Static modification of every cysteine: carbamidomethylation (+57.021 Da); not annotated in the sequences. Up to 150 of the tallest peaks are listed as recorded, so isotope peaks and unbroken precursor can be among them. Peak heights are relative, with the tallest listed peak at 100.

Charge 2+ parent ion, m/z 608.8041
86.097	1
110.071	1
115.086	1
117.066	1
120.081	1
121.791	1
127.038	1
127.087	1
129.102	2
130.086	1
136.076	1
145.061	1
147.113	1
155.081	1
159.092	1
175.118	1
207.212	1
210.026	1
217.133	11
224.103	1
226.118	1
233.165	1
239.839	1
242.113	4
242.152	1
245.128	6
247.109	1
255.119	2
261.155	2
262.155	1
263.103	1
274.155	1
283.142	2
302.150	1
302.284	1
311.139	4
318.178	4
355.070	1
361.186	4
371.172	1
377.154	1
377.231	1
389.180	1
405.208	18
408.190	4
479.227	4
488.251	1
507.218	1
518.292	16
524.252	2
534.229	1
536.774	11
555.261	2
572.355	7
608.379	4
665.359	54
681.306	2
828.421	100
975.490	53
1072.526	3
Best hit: SGPFYFISGNK
Confidence in the match: 0.99
Monoisotopic mass: 1215.5924 Da; Matched intensity: 91%; Cleavages seen: 9 of 10; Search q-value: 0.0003
Fragment ions: 86.097 = immonium L/I | 117.066 = a2 | 120.081 = immonium F | 127.087 = GP-CO internal | 129.102 = y1-H2O | 130.086 = y1-NH3 | 136.076 = immonium Y | 145.061 = b2 | 147.113 = y1 | 155.081 = GP internal | 217.133 = PF-CO internal | 224.103 = b3-H2O | 242.113 = b3 | 245.128 = PF internal | 261.155 = y2 | 283.142 = FY-CO internal | 302.150 = GPF internal | 311.139 = FY internal | 318.178 = y3 | 361.186 = a4 | 371.172 = b4-H2O | 389.180 = b4 | 405.208 = y4 | 408.190 = PFY internal | 488.251 = y8^2 | 518.292 = y5 | 534.229 = b5-H2O | 536.774 = y9^2 | 555.261 = PFYF internal | 665.359 = y6 | 681.306 = b6-H2O | 828.421 = y7 | 975.490 = y8

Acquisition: Protein digestion was performed with trypsin. The experiment used Q Exactive as its mass spectrometer.